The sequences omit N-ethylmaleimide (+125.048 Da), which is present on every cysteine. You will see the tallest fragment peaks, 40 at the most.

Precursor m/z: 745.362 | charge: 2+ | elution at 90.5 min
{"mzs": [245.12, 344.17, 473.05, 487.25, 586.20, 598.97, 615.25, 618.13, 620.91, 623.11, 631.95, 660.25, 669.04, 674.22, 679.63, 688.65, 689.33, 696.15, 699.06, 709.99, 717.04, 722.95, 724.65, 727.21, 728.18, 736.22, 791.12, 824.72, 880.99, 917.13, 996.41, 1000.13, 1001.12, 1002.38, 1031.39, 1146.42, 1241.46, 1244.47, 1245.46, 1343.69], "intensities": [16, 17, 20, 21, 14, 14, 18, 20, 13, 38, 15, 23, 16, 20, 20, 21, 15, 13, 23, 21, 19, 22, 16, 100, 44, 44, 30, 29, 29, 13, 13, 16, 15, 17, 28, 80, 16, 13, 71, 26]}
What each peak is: y4 at 487.25, y5 at 618.13, y6 at 689.33, y8 at 1031.39, y9 at 1146.42, y10 at 1245.46, y10^2 at 623.11, b2 at 245.12, b3 at 344.17, b10 at 1244.47, parent-H2O^2 at 736.22
Possible peptides:
- MLVDNCAMQLVK - high, 99%
Molecular formula: C63H108N16O19S3
Calculated mass: 1488.7139 Da
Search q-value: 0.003
Observed mass: 1488.709 Da
Residues whose order the peaks leave open: M1-L2, N5-C6, Q9-L10, V11-K12

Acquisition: The proteins underwent trypsin digestion. The instrument was Orbitrap Fusion Lumos, and the fragmentation method was CID. Fragments were measured at unit resolution, so match them within 0.5 m/z.